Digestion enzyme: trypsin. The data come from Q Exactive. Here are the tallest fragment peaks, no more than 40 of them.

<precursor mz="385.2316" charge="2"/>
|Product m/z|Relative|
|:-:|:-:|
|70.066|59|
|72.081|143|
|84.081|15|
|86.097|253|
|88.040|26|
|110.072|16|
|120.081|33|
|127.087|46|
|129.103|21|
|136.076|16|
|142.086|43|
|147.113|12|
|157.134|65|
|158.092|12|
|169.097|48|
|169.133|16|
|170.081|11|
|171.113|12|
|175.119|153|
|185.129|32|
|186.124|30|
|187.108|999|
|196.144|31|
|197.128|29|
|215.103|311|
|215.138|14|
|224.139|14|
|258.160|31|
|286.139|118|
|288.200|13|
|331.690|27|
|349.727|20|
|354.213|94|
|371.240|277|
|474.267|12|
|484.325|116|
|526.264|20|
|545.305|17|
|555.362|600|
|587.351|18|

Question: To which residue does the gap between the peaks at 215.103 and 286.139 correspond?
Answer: The gap equals 71.036 and corresponds to alanine (A), which has a residue mass of 71.037.

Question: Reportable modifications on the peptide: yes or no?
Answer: No, none to report.

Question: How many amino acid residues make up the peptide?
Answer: The peptide has 7 residues.

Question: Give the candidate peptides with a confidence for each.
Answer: DVALPVR
ID confidence: strong, 85%
Not ruled out: anything else [very weak, 15%]

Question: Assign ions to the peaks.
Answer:
immonium P 70.066
immonium V 72.081
immonium L/I 86.097
a1 88.040
int. AL-CO 157.134
y1-NH3 158.092
int. PV-CO 169.133
int. VA 171.113
y1 175.119
int. AL 185.129
a2 187.108
int. PV 197.128
b2 215.103
b3 286.139
y3-NH3 354.213
y3 371.240
y4 484.325
y5 555.362

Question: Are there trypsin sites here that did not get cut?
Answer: No missed cleavages.